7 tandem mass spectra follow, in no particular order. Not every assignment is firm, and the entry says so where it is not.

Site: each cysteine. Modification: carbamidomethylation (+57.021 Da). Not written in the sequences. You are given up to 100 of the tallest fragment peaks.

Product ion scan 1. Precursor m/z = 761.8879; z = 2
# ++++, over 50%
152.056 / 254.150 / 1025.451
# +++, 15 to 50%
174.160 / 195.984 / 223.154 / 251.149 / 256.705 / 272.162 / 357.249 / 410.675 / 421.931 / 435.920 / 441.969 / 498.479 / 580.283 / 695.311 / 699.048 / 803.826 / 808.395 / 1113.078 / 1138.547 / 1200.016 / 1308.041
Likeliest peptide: LSALIESFQAQCR 90%
Fragment annotation: y8 (1025.451), y9 +I (1138.547), b3 +LSA (272.162), b3-H2O (254.150)

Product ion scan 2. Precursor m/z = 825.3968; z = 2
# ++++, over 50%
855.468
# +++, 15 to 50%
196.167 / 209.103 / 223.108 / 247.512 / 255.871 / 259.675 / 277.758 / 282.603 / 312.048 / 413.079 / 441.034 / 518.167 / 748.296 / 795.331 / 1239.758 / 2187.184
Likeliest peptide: AHNDDLEPTPGNTLR 60%
Fragment annotation: y8 (855.468), b2 +AH (209.103), b7 (795.331)

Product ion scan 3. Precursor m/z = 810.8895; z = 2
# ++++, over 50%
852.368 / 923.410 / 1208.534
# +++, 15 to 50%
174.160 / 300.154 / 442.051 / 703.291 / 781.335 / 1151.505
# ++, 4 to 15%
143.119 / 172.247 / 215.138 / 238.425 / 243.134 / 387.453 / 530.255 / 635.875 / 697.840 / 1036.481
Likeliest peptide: IEGLGDLAAVEMCSR 99%
Fragment annotation: y6 (781.335), y7 +A (852.368), y8 +A (923.410), y9 +L (1036.481), y10 +D (1151.505), y11 +G (1208.534), b2 +IE (243.134), b3 +G (300.154), a2 (215.138)

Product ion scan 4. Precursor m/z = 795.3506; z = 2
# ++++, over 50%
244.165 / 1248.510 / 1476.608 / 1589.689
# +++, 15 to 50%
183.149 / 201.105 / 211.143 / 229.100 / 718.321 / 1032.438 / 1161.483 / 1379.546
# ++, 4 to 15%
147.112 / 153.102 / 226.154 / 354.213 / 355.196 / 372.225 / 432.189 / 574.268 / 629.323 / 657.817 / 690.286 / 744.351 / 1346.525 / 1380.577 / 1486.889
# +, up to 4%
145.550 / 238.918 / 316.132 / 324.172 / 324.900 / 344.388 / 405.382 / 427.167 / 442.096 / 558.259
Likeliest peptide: LPMSECQDQEQPK 99%
Fragment annotation: y1 +K (147.112), y2 +P (244.165), y3 +Q (372.225), y5 +QE (629.323), y6 +D (744.351), y8 +CQ (1032.438), y9 +E (1161.483), y10 +S (1248.510), y11 +M (1379.546), y11^2+ (690.286), y12 +P (1476.608), b2 +LP (211.143), b5 +MSE (558.259), b11 (1346.525), y2-H2O (226.154), y3-H2O (354.213), y3-NH3 (355.196), b3-H2O (324.172), a2 (183.149), precursor (1589.689), internal-PM-CO (201.105), internal-PM (229.100), internal-PMS (316.132)

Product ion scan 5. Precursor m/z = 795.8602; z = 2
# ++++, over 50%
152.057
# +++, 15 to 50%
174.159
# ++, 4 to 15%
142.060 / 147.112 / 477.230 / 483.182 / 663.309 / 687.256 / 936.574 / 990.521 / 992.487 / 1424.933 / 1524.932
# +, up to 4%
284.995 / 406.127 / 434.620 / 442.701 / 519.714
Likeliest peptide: [Gln->pyro-Glu]-QALEDM[Oxidation]IQWSENK 90%
Fragment annotation: y1 +K (147.112), y4 +SEN (477.230), y5 +W (663.309), b6 (687.256)

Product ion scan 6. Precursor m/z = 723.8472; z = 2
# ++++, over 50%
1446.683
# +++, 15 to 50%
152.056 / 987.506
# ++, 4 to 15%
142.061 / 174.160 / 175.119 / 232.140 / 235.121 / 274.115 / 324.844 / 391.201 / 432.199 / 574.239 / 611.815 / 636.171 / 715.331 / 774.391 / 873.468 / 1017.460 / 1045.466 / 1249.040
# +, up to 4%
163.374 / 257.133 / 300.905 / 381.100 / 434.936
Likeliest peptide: [Gln->pyro-Glu]-QNPHNVGEWLNR 90%
Fragment annotation: y1 +R (175.119), y6 (774.391), y7 +V (873.468), y8 +N (987.506), b5 (574.239), b9 (1045.466), a9 (1017.460), precursor-NH3^2+ (715.331)

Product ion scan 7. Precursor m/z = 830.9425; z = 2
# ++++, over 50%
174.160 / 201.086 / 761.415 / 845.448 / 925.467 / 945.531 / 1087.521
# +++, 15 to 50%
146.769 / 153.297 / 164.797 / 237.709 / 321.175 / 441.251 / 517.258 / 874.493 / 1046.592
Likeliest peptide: ATEEALTALGANVVSSK 90%
Fragment annotation: y3 +SSK (321.175), y8 (761.415), y9 +L (874.493), y10 +A (945.531)

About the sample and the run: The sample comes from Caenorhabditis elegans. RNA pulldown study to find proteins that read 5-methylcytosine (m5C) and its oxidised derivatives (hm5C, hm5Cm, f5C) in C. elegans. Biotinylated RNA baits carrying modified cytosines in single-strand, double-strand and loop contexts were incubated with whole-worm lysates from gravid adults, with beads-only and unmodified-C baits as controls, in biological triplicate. The peptides result from digestion with trypsin. Instrument | Q Exactive. Fragments with a clear isotope pattern were recalculated as singly charged ions.